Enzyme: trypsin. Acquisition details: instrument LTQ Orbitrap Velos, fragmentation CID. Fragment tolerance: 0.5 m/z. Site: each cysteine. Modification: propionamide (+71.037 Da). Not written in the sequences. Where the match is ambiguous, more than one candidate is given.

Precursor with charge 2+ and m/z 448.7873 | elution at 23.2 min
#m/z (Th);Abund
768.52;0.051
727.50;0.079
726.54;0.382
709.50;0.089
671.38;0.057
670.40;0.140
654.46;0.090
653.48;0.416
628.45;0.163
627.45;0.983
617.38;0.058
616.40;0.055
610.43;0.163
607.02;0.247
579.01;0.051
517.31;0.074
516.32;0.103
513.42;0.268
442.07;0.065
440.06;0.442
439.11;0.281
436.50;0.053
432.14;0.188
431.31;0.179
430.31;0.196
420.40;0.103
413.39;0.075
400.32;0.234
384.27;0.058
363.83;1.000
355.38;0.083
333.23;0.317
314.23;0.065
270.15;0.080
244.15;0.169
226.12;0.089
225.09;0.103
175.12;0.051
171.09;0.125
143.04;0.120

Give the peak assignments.
143.04 a2
171.09 b2
244.15 y2
270.15 b3
314.23 y5 2+
363.83 y6 2+
384.27 b4
400.32 y3
420.40 y7 2+
440.06 precursor-H2O 2+
513.42 y4
610.43 y5-NH3
627.45 y5
628.45 y5 isotope
653.48 b6
654.46 b6 isotope
709.50 y6-NH3
726.54 y6
727.50 y6 isotope

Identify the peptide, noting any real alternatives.
* GLVNLRPK (confidence 99%)

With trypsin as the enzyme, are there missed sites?
No, none.

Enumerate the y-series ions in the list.
y2, y3, y4, y5, y6 and y7.

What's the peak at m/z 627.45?
Assignment for m/z 627.45: y5, i.e. the last 5 residues (NLRPK), charge 1+.

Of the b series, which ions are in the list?
b2, b3, b4 and b6.